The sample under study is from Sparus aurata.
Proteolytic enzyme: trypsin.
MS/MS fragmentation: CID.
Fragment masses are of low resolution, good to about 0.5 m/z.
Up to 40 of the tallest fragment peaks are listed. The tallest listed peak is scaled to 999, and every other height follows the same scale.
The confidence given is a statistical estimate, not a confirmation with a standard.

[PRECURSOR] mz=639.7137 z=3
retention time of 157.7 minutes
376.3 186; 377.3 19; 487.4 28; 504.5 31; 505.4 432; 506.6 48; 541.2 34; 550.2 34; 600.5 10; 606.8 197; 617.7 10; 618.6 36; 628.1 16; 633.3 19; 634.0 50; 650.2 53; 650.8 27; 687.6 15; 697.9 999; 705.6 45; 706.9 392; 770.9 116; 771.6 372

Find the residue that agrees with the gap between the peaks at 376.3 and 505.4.
A gap of 129.1 fits glutamate (E), residue mass 129.0.

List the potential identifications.
- (+229.16)-LQEAVESLLSLEK(+229.16): confident, 99%

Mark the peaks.
m/z 376.3: y1
m/z 505.4: y2
m/z 618.6: y3
m/z 705.6: y4
m/z 606.8: b9++
m/z 706.9: b11++
m/z 771.6: b12++
m/z 487.4: y2-H2O
m/z 634.0: prec-H2O+++
m/z 377.3: y1 isotope
m/z 506.6: y2 isotope

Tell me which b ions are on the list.
b9, b11 and b12.

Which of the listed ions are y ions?
y1, y2, y3 and y4.

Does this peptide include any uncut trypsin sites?
No, none.